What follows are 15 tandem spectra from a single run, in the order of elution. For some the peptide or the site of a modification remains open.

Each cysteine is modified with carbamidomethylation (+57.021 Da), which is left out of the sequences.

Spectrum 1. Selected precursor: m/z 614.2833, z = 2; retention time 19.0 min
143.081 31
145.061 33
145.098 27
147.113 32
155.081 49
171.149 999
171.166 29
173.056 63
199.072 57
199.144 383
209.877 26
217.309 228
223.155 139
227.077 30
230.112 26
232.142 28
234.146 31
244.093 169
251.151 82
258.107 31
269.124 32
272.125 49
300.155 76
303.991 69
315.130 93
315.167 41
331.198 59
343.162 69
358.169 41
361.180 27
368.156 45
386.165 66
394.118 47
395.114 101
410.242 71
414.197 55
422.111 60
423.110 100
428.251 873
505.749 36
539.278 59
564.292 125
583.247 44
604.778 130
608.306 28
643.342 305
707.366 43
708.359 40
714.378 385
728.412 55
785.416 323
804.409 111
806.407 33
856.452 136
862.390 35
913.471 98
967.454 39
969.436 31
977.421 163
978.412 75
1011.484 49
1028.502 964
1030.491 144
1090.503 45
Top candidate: HIDTVEGDEGR (0.90)
Peak labels: {"y2": 232.14, "y3": 361.18, "y8": 862.39, "y9": 977.42, "y10": 1090.50, "b2": 251.15, "b9-H2O": 978.41, "a2": 223.16}

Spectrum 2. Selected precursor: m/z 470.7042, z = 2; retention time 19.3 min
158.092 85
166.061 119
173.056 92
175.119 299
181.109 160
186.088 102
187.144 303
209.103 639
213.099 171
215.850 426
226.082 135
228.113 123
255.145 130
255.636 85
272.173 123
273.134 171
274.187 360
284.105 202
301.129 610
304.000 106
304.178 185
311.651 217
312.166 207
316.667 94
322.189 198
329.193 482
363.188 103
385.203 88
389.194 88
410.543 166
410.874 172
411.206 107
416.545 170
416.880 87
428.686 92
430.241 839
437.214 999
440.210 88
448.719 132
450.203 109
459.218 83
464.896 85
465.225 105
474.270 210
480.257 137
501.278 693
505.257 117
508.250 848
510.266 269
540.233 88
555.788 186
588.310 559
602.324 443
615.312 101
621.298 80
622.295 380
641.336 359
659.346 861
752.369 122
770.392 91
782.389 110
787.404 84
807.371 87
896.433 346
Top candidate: DGEEPTVHG (0.90)
Peak labels: {"y2": 213.10, "y3": 312.17, "y5": 510.27, "y5 2+": 255.64, "b2": 173.06, "y6-H2O": 621.30, "y8-H2O": 807.37}
Looks chimeric with: HALDANQGTATGPR [z=3] - y1 175.12, b2 209.10, y2 272.17, b3 322.19, y3 329.19, y4 430.24, b4 437.21, y5 501.28, b5 508.25, y6 602.32, b6 622.30, y7 659.35, y8 787.40

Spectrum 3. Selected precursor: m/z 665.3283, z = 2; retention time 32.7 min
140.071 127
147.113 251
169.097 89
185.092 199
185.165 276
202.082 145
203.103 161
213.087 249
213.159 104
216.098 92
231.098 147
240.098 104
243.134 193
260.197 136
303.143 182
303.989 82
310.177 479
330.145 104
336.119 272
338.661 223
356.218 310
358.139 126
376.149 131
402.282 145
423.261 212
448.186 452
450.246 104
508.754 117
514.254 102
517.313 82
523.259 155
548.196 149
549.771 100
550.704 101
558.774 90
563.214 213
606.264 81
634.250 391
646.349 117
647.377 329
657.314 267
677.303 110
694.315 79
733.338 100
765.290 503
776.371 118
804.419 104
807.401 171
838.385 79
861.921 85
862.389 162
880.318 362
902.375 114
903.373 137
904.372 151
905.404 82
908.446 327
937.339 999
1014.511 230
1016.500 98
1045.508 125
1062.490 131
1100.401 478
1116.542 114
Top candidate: APVSICGGENTPK (0.55)
Peak labels: {"y1": 147.11, "y8": 862.39, "y10": 1062.49, "b2": 169.10}

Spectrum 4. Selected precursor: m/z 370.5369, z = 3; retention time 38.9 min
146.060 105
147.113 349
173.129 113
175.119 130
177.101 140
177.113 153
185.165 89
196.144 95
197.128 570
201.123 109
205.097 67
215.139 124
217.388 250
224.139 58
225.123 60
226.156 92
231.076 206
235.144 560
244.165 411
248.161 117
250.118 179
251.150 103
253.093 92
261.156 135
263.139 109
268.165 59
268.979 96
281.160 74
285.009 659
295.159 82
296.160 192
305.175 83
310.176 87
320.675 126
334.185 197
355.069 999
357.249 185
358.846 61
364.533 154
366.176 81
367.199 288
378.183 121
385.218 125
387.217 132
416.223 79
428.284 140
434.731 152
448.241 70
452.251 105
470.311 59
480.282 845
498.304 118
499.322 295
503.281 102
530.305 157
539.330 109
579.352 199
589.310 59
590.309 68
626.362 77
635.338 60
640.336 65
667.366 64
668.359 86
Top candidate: QLLDHLENK (0.90)
Peak labels: {"y1": 147.11, "y2": 261.16, "y4": 503.28, "y5": 640.34, "y5 2+": 320.68, "y6 2+": 378.18, "y7 2+": 434.73, "b2-H2O": 224.14, "b2-NH3": 225.12, "b4-H2O": 452.25, "b5-H2O": 589.31, "b5-H2O 2+": 295.16, "b7-H2O 2+": 416.22, "precursor-H2O 3+": 364.53}

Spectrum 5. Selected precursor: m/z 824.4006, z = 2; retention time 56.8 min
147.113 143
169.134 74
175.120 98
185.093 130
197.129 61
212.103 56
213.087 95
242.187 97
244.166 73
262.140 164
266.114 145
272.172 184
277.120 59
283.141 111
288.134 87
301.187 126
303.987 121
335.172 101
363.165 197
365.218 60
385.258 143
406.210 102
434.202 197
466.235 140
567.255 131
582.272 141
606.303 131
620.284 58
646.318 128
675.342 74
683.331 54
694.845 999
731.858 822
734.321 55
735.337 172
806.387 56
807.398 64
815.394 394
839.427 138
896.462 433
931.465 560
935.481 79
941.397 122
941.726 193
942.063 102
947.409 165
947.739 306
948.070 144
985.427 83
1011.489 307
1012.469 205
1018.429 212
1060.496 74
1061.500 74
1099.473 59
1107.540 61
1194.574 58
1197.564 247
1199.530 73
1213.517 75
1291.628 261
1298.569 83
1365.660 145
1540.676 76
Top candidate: QGPPAWDGPNQDLPR (0.99)
Peak labels: {"y1": 175.12, "y2": 272.17, "y3": 385.26, "y8": 896.46, "y9": 1011.49, "y10": 1197.56, "y12": 1365.66, "y12 2+": 683.33, "y13 2+": 731.86, "b3": 283.14, "b3-NH3": 266.11, "b4-NH3": 363.17, "b5-NH3": 434.20, "b6-NH3": 620.28, "b7-H2O": 734.32, "precursor-H2O 2+": 815.39, "PPAWD internal": 567.26}

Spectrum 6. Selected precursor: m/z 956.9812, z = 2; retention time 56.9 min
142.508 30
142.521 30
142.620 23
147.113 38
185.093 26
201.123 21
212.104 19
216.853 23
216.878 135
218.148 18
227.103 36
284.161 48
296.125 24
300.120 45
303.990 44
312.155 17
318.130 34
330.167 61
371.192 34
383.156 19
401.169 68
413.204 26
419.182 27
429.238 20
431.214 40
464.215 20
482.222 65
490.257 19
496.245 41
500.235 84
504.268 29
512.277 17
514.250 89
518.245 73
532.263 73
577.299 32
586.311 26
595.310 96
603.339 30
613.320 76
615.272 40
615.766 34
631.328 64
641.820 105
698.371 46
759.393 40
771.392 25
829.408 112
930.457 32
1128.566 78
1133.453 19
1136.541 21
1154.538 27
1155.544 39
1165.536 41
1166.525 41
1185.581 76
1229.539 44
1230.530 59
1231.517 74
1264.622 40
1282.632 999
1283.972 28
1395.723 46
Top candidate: VTTSELPGPTTPTYSYAK (0.99)
Peak labels: {"y1": 147.11, "y2": 218.15, "y7": 829.41, "y8": 930.46, "y10": 1128.57, "y11": 1185.58, "y12 2+": 641.82, "y13": 1395.72, "y13 2+": 698.37, "b2": 201.12, "b5": 518.25, "b6": 631.33, "b13": 1282.63, "b3-H2O": 284.16, "b4-H2O": 371.19, "b5-H2O": 500.24, "b6-H2O": 613.32, "b13-H2O": 1264.62, "a6": 603.34, "TSE-H2O internal": 300.12, "SEL-H2O internal": 312.16, "TSE internal": 318.13, "SEL internal": 330.17, "TSEL internal": 431.21}

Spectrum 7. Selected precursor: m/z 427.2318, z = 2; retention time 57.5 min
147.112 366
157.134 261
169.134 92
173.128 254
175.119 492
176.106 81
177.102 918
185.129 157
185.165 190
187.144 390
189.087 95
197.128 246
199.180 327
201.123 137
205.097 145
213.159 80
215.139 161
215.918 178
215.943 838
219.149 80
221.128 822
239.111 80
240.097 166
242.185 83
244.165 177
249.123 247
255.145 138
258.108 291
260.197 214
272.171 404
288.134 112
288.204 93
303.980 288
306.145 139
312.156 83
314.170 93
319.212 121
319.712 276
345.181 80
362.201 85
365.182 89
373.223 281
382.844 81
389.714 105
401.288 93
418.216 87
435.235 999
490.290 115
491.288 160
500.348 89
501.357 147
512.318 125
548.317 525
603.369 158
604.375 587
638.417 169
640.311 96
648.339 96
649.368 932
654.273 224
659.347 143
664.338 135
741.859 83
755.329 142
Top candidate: GFTLYPR (0.99)
Peak labels: {"y1": 175.12, "y2": 272.17, "y3": 435.24, "y4": 548.32, "y5": 649.37, "b2": 205.10, "b3": 306.15, "y2-NH3": 255.15, "y6-H2O 2+": 389.71, "b3-H2O": 288.13, "a2": 177.10}

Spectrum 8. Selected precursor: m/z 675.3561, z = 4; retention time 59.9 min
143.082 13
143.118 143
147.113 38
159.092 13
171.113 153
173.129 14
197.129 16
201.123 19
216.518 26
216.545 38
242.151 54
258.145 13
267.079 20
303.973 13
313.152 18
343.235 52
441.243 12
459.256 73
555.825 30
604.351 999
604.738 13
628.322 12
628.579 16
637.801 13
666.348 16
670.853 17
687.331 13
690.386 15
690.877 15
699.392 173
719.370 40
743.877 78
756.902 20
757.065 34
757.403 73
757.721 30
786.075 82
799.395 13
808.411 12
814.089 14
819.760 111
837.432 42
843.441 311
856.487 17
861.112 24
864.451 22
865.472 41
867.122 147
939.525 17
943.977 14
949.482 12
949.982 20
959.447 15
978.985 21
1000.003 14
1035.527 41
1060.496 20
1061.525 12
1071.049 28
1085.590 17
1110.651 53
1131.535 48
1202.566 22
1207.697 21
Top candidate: VAATSIEGSRVDDQRLEEVALPSQK (0.90)
Peak labels: {"y1": 147.11, "y4": 459.26, "y12 2+": 699.39, "y13 2+": 756.90, "y19 3+": 719.37, "y20 3+": 757.07, "y21 3+": 786.08, "y22 3+": 819.76, "y23 3+": 843.44, "y24 3+": 867.12, "b2": 171.11, "b3": 242.15, "b18 2+": 978.99, "y2-NH3": 258.15, "y4-H2O": 441.24, "y12-H2O 2+": 690.39, "y12-NH3 2+": 690.88, "a2": 143.12, "precursor-H2O 4+": 670.85, "AA internal": 143.08, "SI-CO internal": 173.13, "SI internal": 201.12, "PSQ internal": 313.15, "y20 3+ isotope": 757.40}

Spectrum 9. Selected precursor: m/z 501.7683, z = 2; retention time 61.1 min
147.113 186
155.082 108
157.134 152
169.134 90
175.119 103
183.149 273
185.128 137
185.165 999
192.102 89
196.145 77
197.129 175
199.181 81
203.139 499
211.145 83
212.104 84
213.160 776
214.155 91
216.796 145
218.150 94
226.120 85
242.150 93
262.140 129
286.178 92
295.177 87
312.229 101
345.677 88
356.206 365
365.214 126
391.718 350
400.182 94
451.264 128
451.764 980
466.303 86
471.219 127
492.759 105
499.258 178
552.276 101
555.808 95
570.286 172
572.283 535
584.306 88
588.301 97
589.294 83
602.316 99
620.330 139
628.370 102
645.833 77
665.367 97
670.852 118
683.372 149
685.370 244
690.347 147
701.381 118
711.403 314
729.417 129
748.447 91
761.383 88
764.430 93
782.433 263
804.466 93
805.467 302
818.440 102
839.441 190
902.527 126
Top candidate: QPSSLGLVAM (0.90)
Peak labels: {"b2": 226.12, "b4": 400.18, "b6": 570.29, "b7": 683.37, "b8": 782.43, "b6-H2O": 552.28, "b7-H2O": 665.37, "b8-H2O": 764.43, "precursor-H2O 2+": 492.76}

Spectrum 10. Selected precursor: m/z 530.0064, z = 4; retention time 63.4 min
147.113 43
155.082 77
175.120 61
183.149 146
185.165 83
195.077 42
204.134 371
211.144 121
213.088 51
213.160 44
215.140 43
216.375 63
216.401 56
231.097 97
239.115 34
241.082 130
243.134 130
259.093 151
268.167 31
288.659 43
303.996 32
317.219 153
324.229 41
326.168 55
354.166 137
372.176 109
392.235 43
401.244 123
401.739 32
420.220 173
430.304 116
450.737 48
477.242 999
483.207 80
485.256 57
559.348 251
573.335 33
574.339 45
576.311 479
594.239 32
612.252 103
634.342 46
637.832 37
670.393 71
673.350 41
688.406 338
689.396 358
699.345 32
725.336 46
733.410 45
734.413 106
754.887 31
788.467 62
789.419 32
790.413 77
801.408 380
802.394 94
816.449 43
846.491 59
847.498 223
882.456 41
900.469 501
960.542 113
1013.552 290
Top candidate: SGVSDYYALDDNHALHLAR (0.60)
Peak labels: {"y1": 175.12, "y11 2+": 637.83, "y12 2+": 673.35, "y13 2+": 754.89}
Looks chimeric with: EELEELIGK [z=2] - y1 147.11, y2 204.13, b2 259.09, y3 317.22, b3 372.18, y4 430.30, y5 559.35

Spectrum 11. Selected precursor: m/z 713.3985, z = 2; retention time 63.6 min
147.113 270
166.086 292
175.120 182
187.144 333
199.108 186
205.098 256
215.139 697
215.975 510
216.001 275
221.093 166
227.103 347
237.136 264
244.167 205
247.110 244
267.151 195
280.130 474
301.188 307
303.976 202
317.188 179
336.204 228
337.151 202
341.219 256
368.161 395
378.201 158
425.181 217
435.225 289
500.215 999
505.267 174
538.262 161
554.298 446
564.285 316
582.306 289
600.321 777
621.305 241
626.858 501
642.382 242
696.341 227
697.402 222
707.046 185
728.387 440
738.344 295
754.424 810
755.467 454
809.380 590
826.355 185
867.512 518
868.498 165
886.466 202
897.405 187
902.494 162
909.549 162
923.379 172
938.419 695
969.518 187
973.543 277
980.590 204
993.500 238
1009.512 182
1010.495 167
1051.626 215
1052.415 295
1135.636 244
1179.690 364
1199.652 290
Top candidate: VM(ox)QALLGPQSLPR (0.90)
Peak labels: {"y1": 175.12, "y6": 697.40, "y7": 754.42, "y8": 867.51, "y9": 980.59, "y10": 1051.63, "y11": 1179.69, "b2": 247.11}

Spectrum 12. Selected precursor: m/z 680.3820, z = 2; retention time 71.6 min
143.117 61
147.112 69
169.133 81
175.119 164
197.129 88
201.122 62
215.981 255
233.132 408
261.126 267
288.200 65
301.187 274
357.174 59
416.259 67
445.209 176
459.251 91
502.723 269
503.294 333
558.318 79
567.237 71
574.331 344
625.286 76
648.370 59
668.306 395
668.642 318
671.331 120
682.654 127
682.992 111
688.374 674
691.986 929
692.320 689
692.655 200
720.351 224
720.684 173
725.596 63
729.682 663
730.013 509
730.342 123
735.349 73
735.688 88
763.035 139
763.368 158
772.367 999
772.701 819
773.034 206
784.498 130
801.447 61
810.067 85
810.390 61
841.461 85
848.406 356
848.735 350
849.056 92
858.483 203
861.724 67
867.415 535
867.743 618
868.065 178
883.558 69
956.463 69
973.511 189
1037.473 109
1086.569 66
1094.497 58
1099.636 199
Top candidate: M(ox)LSEVLLVSAPGK (0.90)
Peak labels: {"y1": 147.11, "y3": 301.19, "y5": 459.25, "y6": 558.32, "y8": 784.50, "y9": 883.56, "y11": 1099.64, "b2": 261.13, "b2-CH4SO": 197.13, "b6-H2O": 671.33, "a2": 233.13}

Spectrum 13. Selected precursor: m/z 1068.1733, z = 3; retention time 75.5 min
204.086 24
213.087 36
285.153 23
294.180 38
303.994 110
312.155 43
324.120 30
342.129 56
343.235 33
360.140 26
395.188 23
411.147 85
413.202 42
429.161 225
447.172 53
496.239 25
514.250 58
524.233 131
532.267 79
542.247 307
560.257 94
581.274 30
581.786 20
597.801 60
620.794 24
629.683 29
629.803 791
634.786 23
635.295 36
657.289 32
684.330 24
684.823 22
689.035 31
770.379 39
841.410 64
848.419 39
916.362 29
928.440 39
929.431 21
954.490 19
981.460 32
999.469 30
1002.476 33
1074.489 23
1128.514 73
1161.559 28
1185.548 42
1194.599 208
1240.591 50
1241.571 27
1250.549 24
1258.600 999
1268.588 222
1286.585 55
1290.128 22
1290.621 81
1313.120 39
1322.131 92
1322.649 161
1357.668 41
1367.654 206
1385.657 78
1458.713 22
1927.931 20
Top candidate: ETESIPPVTM(ox)DLASAEGTVPPTDQEM(ox)TPVK (0.90)
Peak labels: {"y3": 343.24, "y7": 848.42, "y10 2+": 581.27, "y11": 1258.60, "y11 2+": 629.80, "y12": 1357.67, "y13": 1458.71, "y25 2+": 1322.13, "b3": 360.14, "b4": 447.17, "b5": 560.26, "y9-NH3 2+": 524.23, "y11-CH4SO": 1194.60, "y11-H2O": 1240.59, "y11-NH3": 1241.57, "y11-CH4SO 2+": 597.80, "y11-H2O 2+": 620.79, "y18-H2O 2+": 928.44, "y25-CH4SO 2+": 1290.13, "y25-H2O 2+": 1313.12, "b2-H2O": 213.09, "b3-H2O": 342.13, "b4-H2O": 429.16, "b5-H2O": 542.25, "PPV internal": 294.18, "PPVTM(ox)D internal": 657.29}

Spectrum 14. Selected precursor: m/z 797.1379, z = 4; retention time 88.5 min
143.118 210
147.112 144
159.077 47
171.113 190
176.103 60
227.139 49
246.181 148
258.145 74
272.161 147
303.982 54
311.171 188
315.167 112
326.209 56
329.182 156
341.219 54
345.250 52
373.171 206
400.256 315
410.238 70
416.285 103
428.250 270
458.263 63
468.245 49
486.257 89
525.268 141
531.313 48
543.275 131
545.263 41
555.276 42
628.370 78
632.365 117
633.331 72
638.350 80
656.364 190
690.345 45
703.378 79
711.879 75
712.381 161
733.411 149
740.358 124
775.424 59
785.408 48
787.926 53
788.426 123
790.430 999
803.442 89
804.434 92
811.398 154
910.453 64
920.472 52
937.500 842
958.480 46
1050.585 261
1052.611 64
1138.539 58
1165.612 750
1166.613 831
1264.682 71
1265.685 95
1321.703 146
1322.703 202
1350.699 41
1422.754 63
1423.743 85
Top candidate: FGTFHSPALEDADFDGKPMVLVAGQYSTGK (0.60)
Peak labels: {"y1": 147.11, "y5": 555.28, "y7": 740.36, "y8": 811.40, "y9": 910.45, "y13": 1350.70, "b9": 958.48, "b21 2+": 1138.54}

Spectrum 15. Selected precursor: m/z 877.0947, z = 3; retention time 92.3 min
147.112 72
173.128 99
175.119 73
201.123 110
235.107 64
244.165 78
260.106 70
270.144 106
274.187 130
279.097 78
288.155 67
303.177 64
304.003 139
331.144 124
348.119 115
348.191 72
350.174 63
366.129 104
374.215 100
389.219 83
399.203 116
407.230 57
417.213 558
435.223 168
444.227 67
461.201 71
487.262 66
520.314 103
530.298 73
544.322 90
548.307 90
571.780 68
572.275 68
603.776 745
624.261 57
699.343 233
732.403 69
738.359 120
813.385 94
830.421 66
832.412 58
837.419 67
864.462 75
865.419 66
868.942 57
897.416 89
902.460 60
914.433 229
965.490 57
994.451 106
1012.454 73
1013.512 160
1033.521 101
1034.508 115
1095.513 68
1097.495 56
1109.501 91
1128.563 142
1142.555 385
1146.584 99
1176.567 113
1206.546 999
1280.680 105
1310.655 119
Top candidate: YDSIPLSTALLGDTSDTM(ox)STGLAQR (0.90)
Peak labels: {"y1": 175.12, "y2": 303.18, "y3": 374.22, "y5": 544.32, "y7": 732.40, "y10": 1095.51, "b2": 279.10, "b3": 366.13, "y16-H2O 2+": 832.41, "b3-H2O": 348.12, "b4-H2O": 461.20}

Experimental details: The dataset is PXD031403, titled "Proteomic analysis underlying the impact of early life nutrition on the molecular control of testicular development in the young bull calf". The analysed material came from Bos taurus. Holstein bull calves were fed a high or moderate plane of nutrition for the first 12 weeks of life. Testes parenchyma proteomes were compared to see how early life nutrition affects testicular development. Testis tissue homogenized, digested with PreOmics iST kit; label-free DDA on Q Exactive HF-X with M-Class UPLC, C18 column, 85 min gradient. Conditions of this sample: material: testes parenchyma. Proteins were proteolysed with trypsin. Precursor fragmentation: HCD.